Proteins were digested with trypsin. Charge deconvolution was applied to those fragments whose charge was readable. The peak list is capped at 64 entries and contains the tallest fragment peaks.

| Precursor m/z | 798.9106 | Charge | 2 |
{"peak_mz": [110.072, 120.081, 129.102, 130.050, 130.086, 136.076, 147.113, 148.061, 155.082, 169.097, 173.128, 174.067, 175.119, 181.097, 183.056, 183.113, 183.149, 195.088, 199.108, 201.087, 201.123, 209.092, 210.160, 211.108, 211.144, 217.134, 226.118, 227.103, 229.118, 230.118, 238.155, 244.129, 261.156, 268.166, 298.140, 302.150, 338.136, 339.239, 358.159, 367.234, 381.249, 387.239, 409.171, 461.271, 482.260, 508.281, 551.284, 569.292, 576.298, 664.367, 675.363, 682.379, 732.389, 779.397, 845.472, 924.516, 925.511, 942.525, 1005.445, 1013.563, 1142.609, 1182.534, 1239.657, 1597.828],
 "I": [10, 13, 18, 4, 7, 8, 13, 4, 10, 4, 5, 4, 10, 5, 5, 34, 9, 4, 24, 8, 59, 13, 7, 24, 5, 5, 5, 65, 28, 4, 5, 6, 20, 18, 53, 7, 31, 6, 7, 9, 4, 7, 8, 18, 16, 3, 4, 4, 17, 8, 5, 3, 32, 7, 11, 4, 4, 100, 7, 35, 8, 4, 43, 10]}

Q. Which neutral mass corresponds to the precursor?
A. 1595.807 Da, obtained as 2 × (m/z − 1.00728).

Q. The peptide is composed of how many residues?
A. Peptide length = 15 residues.

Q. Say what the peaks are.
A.
y1 +K 147.113
y2 +N 261.156
y4 +SI 461.271
y5 +D 576.298
y6 +V 675.363
y7 +G 732.389
y8 +L 845.472
y9 +P 942.525
y10 +A 1013.563
y11 +E 1142.609
y12 +P 1239.657
b2 +EV 229.118
b3 +E 358.159
y1-H2O 129.102
y1-NH3 130.086
y2-NH3 244.129
y9-H2O 924.516
b2-H2O 211.108
a2 201.123
AP internal 169.097
PL-CO internal 183.149
EP-CO internal 199.108
EA internal 201.087
EP-H2O internal 209.092
PL internal 211.144
EP internal 227.103
PLG internal 268.166
PEA internal 298.140
PLGV internal 367.234
PLGVD internal 482.260
PEAPL internal 508.281
PLGVDS internal 569.292
y9-H2O 13C 925.511

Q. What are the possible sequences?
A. EVEPEAPLGVDSINK (near certain)

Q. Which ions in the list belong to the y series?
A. y1, y2, y4, y5, y6, y7, y8, y9, y10, y11 and y12.

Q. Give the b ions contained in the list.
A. b2 and b3.